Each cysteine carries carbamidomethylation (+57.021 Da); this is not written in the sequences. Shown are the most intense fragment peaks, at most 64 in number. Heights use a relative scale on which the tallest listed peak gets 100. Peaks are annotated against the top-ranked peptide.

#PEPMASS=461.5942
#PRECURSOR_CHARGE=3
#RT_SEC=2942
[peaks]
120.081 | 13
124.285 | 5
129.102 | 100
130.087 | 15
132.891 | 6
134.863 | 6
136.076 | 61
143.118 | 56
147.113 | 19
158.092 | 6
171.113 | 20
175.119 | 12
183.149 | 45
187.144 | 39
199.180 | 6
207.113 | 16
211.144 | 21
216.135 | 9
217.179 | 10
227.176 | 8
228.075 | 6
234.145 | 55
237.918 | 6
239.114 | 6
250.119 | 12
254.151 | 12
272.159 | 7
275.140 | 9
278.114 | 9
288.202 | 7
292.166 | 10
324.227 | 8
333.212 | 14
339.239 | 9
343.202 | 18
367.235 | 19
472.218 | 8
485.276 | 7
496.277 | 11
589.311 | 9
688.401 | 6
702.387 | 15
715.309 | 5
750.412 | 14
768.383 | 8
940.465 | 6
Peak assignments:
  147.113 y1 +K
  234.145 y2 +S
  333.212 y3 +V
  496.277 y4 +Y
  768.383 y7 +GTN
  292.166 b2 +YK
  129.102 y1-H2O
  130.087 y1-NH3
  216.135 y2-H2O
  275.140 b2-NH3
  485.276 b4-NH3
  254.151 internal-LGT-H2O
  272.159 internal-LGT
  324.227 internal-PLL
  339.239 internal-KPL
  136.076 Y immonium
Peptide call: YKPLLGTNYVSK (prob. 99%)
Elemental formula: C65H103N15O18; Calculated monoisotopic mass: 1381.7606 Da; Precursor mass error: +0.2 ppm; Matched intensity: 46%; Source protein: Multidrug efflux protein (acrA, B4EU70); Protein positions: 129-140; Organism: Proteus mirabilis; Measured neutral mass: 1381.761 Da; Order taken from the database: Y1-K2, P3-L5, G6-N8

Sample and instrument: Species listed for the study: Candida albicans and Proteus mirabilis HI4320. Proteins were proteolysed with trypsin. Instrument: Q Exactive HF.